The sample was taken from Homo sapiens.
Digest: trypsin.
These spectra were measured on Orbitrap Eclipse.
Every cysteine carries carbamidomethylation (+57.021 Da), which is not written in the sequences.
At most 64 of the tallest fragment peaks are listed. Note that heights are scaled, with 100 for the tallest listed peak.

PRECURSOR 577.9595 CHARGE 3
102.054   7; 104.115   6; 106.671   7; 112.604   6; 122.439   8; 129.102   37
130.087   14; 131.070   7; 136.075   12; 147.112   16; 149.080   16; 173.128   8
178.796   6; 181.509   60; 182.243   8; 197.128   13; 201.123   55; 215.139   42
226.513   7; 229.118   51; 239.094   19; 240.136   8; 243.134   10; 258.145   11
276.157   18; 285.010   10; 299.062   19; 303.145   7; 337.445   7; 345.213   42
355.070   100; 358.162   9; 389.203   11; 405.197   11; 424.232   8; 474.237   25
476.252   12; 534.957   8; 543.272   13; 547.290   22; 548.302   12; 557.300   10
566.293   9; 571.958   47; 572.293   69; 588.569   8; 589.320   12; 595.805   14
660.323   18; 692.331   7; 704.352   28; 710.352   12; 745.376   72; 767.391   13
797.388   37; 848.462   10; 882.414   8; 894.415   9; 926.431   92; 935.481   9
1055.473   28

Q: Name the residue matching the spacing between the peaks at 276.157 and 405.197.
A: The distance between the peaks is 129.040, which fits the residue mass of glutamate (E), 129.043.

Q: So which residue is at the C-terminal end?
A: The residue is lysine (K).

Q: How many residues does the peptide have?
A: Number of residues: 15.

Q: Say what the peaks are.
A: y1+ +K = 147.112; y2+ +E = 276.157; y3+ +E = 405.197; y5+ +AI = 589.320; y6+ +D = 704.352; y8++ +DK = 474.237; y10++ +KD = 595.805; y11++ +E = 660.323; y13++ +GL = 745.376; b2+ +EL = 243.134; y1-H2O+ = 129.102; y1-NH3+ = 130.087; y2-H2O+ = 258.145; b7-H2O+ = 767.391; b8-H2O+ = 882.414; a1+ = 102.054; a2+ = 215.139; precursor-H2O+++ = 571.958; precursor-NH3+++ = 572.293

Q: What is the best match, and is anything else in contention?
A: ELGLEKDDKDAIEEK - very high, 99%
Another precursor seems to contribute: VEESYAMPTK [z=2] - b2+ = 229.118; y3+ = 345.213; b3+ = 358.162; y4+ = 476.252; y5+ = 547.290; y6+ = 710.352; y7+ = 797.388; y8+ = 926.431; y9+ = 1055.473